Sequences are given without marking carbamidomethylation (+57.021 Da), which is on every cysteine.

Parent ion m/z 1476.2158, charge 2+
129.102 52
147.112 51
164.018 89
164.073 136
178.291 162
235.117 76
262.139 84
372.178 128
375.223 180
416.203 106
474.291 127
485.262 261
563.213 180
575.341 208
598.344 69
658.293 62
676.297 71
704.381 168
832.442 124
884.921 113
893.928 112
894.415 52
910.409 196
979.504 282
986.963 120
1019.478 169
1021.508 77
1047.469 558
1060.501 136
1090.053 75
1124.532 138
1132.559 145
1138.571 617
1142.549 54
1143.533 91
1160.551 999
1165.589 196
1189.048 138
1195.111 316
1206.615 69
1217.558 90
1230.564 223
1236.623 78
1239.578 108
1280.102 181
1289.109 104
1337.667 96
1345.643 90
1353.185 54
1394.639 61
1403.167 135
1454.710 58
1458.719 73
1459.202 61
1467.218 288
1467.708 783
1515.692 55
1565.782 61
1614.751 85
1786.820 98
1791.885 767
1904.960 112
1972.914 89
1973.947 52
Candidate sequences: {"CSLSDIPHHIPEEVTAWFQETVLDK": 0.99}
PTMs: only the fixed ones | Chemical formula: C132H199N33O42S | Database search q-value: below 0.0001 | Protein: Tudor domain-containing protein 6 (Tdrd6, P61407) | Residues the ladder does not order: C1-D5, P11-E12
Annotation: 147.112 y1 | 262.139 y2 | 375.223 y3 | 474.291 y4 | 575.341 y5 | 704.381 y6 | 832.442 y7 | 979.504 y8 | 1165.589 y9 | 1236.623 y10 | 1337.667 y11 | 1565.782 y13 | 1791.885 y15 | 1904.960 y16 | 1021.508 y17^2 | 1090.053 y18^2 | 1138.571 y19^2 | 1195.111 y20^2 | 563.213 b5 | 676.297 b6 | 910.409 b8 | 1047.469 b9 | 1160.551 b10 | 1515.692 b13 | 1614.751 b14 | 1786.820 b16 | 893.928 b16^2 | 1972.914 b17 | 986.963 b17^2 | 1060.501 b18^2 | 1124.532 b19^2 | 1189.048 b20^2 | 1239.578 b21^2 | 1289.109 b22^2 | 1345.643 b23^2 | 1403.167 b24^2 | 129.102 y1-H2O | 658.293 b6-H2O | 1142.549 b10-H2O | 884.921 b16-H2O^2 | 1230.564 b21-H2O^2 | 1280.102 b22-H2O^2 | 1394.639 b24-NH3^2 | 1019.478 a9 | 1132.559 a10 | 1467.218 precursor-H2O^2 | 1467.708 precursor-NH3^2 | 235.117 internal PH | 372.178 internal PHH | 485.262 internal IPHH

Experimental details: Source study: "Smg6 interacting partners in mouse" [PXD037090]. The biological source of the sample is Mus musculus. Adult mouse testis lysate in nondenaturing buffer; IP with anti-SMG6, anti-SMG7 or rabbit IgG on Dynabeads Protein G; washed; nanoLC (C18, 30 min gradient) Orbitrap MS with HCD data-dependent acquisition. Sample conditions: material: chromatoid body from testis; genotype: control (Smg6 floxed, Ngn3-Cre negative); extract: DDX4 immunoprecipitation (chromatoid body isolation). The proteins were cleaved with trypsin. The spectra come from LTQ Orbitrap Elite, and fragmentation was by HCD.